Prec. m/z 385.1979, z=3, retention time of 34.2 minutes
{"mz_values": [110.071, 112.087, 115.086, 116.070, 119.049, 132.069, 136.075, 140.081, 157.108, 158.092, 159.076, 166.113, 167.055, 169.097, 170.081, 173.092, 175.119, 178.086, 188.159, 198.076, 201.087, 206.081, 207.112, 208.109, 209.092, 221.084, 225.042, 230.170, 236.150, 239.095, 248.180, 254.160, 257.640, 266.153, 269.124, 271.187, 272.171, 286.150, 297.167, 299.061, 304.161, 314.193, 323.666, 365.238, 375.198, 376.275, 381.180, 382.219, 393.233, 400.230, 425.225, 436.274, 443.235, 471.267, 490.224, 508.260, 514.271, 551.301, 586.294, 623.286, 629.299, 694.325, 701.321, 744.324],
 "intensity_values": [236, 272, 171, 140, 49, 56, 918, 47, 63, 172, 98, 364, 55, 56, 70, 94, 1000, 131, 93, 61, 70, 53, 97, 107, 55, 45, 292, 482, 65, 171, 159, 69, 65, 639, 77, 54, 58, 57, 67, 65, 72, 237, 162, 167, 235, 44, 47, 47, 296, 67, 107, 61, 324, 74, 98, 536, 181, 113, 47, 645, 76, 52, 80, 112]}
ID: (tmt)-YDDAERR (firm)
PTMs: a TMT 6/10/11-plex tag on the N-terminus
Formula: C45[13C]4H77N14[15N]O17
Bonds covered: 6 of 6
Protein: Elongation factor 1-delta (EEF1D, P29692)
Protein's organism: Homo sapiens
Precursor neutral mass: 1152.572 Da
Residues the ladder does not order: none
Fragment annotation:
112.087	imm. R-NH3
136.075	imm. Y
157.108	y1-H2O
158.092	y1-NH3
166.113	y2++
173.092	int AE-CO
175.119	y1
201.087	int AE
230.170	intact tag
257.640	y4-NH3++
266.153	y4++
286.150	int ER
314.193	y2-NH3
323.666	y5++
365.238	a1
381.180	y6++
393.233	b1
443.235	y3-NH3
508.260	b2
514.271	y4-NH3
623.286	b3
629.299	y5-NH3
694.325	b4
744.324	y6-NH3

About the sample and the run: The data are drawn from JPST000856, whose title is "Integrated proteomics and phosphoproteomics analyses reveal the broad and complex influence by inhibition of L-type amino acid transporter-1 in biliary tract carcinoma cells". Origin (species): Homo sapiens. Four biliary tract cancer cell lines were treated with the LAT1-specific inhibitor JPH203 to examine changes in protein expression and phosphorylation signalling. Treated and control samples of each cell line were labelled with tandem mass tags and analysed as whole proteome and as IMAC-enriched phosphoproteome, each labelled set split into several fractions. The sample: strain: KKU-100; material: biliary tract cancer cells; extract: whole proteome. The protein sample was treated with trypsin for digestion. Data were collected on Q Exactive.